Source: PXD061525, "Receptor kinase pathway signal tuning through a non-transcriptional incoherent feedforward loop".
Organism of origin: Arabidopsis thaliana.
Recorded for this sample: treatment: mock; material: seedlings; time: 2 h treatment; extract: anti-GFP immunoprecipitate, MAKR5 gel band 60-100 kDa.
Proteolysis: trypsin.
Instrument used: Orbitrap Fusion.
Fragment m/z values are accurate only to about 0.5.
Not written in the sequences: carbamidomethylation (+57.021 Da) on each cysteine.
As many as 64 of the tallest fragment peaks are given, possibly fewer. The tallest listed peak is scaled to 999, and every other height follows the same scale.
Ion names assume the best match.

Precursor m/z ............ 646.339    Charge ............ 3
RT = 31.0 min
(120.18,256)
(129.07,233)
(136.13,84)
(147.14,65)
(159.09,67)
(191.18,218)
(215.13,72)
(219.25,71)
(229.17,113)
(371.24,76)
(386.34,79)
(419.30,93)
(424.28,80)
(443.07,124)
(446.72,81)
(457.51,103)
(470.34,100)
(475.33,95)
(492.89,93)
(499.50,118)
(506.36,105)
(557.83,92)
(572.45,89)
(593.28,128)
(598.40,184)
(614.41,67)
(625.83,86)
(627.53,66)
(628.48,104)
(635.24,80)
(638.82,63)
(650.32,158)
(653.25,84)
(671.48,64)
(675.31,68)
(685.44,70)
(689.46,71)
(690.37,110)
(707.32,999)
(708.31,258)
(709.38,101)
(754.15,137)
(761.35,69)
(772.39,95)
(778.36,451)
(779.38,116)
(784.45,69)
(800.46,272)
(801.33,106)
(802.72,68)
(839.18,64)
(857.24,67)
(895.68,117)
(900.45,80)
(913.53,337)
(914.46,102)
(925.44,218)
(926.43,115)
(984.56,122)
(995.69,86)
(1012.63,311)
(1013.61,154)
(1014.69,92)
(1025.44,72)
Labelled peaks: 147.14 y1 | 419.30 y4 | 506.36 y5 | 593.28 y6 | 650.32 y7 | 707.32 y8 | 778.36 y9 | 925.44 y10 | 229.17 b2 | 671.48 b6 | 800.46 b7 | 913.53 b8 | 457.51 b8 2+ | 1012.63 b9 | 690.37 y8-NH3 | 761.35 y9-NH3 | 772.39 a7 | 120.18 immonium F | 708.31 y8 M+1 | 779.38 y9 M+1 | 801.33 b7 M+1 | 914.46 b8 M+1 | 926.43 y10 M+1 | 1013.61 b9 M+1
Proposed sequence: IDSVKQELVFAGGSSTNGK (99%)
Calculated monoisotopic mass: 1935.9902 Da
Backbone bonds with an ion: 12 of 18
Precursor neutral mass: 1935.995 Da